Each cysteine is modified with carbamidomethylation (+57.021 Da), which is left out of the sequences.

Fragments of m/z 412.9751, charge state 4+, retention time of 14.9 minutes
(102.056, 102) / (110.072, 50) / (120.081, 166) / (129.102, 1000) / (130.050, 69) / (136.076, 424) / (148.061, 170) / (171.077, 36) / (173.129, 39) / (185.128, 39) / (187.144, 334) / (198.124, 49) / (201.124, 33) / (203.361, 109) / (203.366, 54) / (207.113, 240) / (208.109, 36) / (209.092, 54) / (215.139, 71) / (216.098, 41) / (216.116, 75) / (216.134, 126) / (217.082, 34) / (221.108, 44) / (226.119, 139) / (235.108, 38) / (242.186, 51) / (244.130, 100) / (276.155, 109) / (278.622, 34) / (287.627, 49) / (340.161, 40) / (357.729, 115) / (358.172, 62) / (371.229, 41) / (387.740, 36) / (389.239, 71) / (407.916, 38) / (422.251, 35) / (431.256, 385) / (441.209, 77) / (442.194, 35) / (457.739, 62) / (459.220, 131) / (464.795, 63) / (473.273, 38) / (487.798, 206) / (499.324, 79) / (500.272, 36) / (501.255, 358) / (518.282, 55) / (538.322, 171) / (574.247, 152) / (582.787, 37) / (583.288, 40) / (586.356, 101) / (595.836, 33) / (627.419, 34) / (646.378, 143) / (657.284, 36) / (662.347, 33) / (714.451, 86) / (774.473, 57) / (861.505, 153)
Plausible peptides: {"DKNTDTLSKKELKE": "99%"}
PTMs: none
Elemental formula: C69H121N19O27
Calculated mass: 1647.8679 Da
Bond coverage: 12 of 13
Protein: Filaggrin (FLG, P20930)
Location: 22-35
Residues the ladder does not order: D1-K2
Peak labels:
  148.061 y1
  276.155 y2
  389.239 y3
  518.282 y4
  646.378 y5
  774.473 y6
  387.740 y6++
  861.505 y7
  431.256 y7++
  487.798 y8++
  538.322 y9++
  595.836 y10++
  244.130 b2
  358.172 b3
  459.220 b4
  574.247 b5
  287.627 b5++
  130.050 y1-H2O
  371.229 y3-H2O
  500.272 y4-H2O
  501.255 y4-NH3
  422.251 y7-H2O++
  226.119 b2-H2O
  340.161 b3-H2O
  171.077 b3-NH3++
  441.209 b4-H2O
  442.194 b4-NH3
  221.108 b4-H2O++
  278.622 b5-H2O++
  657.284 b6-H2O
  173.129 internal LS-CO
  187.144 internal TL-CO
  198.124 internal SK-H2O
  201.124 internal LS
  215.139 internal TL
  216.098 internal NT
  216.134 internal SK
  217.082 internal TD
  242.186 internal LK
  473.273 internal SKKE
  499.324 internal KKEL
  102.056 imm(E)

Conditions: Organism of origin: Homo sapiens. Dissociation method: HCD.